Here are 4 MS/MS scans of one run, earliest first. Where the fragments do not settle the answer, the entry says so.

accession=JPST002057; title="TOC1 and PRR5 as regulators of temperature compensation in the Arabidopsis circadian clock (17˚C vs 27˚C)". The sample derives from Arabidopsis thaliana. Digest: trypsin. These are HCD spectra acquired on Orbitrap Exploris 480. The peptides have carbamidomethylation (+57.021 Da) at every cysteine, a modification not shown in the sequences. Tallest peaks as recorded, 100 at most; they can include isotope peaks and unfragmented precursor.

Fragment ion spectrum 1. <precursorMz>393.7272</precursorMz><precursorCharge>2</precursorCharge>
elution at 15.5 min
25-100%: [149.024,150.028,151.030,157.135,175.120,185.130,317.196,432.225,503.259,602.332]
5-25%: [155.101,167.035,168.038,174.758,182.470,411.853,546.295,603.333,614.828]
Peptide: ALVADAAR
Assignment confidence: 99%
Next best: none
Intensity explained: 52%
Bonds covered: 5 of 7
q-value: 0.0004
Peak assignments: 157.14 -> a_2+, 175.12 -> y_1+, 185.13 -> b_2+, 317.20 -> y_3+, 432.23 -> y_4+, 503.26 -> y_5+, 602.33 -> y_6+, 603.33 -> y_6+ 13C

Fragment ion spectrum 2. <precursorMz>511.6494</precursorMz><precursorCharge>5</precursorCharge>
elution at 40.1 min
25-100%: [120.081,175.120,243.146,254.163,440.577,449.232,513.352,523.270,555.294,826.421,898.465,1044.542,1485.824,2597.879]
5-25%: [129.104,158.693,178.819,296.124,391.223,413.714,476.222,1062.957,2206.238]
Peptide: RPHESWASSTTGGGVFASGEQIHR
Assignment confidence: 90%
Next best: none
Intensity explained: 46%
Bonds covered: 7 of 23
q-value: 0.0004
Peak assignments: 120.08 -> imm(F), 175.12 -> y_1+, 254.16 -> b_2+, 391.22 -> b_3+, 413.71 -> y_7++, 449.23 -> y_8++, 476.22 -> b_8++, 826.42 -> y_7+, 1044.54 -> y_9+

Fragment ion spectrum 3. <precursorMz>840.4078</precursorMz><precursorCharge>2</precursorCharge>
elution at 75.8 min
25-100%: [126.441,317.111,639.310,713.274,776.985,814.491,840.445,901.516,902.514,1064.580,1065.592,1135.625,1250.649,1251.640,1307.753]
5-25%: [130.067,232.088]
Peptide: SDNLDAYSGIELLNR
Assignment confidence: 90%
Next best: none
Intensity explained: 66%
Bonds covered: 6 of 14
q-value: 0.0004
Peak assignments: 317.11 -> b_3+, 814.49 -> y_7+, 901.52 -> y_8+, 902.51 -> y_8+ 13C, 1064.58 -> y_9+, 1065.59 -> y_9+ 13C, 1135.63 -> y_10+, 1250.65 -> y_11+

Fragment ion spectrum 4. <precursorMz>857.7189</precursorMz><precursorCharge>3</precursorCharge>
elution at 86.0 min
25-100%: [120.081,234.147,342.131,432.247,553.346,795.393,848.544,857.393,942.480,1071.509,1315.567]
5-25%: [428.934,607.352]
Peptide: VSWAEAASPDELDEEFDTFPTSK
Assignment confidence: 60%
Next best: none
Peak assignments: 120.08 -> imm(F), 234.15 -> y_2+, 342.13 -> int. PDE, 432.25 -> y_4+, 795.39 -> y_7+, 1071.51 -> y_9+, 1315.57 -> y_11+